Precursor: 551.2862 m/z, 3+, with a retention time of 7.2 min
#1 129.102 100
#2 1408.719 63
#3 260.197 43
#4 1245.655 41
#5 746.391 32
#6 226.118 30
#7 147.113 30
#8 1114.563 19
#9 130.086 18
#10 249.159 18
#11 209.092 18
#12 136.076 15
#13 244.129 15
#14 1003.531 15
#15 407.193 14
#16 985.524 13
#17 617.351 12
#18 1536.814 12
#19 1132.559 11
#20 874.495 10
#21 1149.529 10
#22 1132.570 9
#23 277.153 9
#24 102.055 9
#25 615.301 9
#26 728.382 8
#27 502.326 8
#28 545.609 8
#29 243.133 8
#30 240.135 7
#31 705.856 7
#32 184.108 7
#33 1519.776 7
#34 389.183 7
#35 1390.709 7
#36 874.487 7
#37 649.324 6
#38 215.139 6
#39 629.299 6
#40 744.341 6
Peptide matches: {"DKYLEEKEDLELK": "99%"}
Cleavages seen: 11 of 12
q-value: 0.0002
Order taken from the database: L10-E11
Assignments: Imm-E at 102.055, y1-H2O at 129.102, y1-NH3 at 130.086, Imm-Y at 136.076, y1 at 147.113, LE-CO internal at 215.139, b2-H2O at 226.118, LE internal at 243.133, b2 at 244.129, YL-CO internal at 249.159, y2 at 260.197, YL internal at 277.153, b3-H2O at 389.183, b3 at 407.193, y4 at 502.326, prec-NH3³⁺ at 545.609, y5 at 617.351, b5 at 649.324, y6-H2O at 728.382, y6 at 746.391, y7 at 874.487, y8-H2O at 985.524, y8 at 1003.531, y9-H2O at 1114.563, y9 at 1132.570, y10 at 1245.655, y11-H2O at 1390.709, y11 at 1408.719, y12-NH3 at 1519.776, y12 at 1536.814

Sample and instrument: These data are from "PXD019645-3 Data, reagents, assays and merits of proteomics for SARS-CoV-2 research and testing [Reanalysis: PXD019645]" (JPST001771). Conditions of this sample: material: cells. Digestion enzyme: trypsin. The experiment used Orbitrap Fusion Lumos as its mass spectrometer.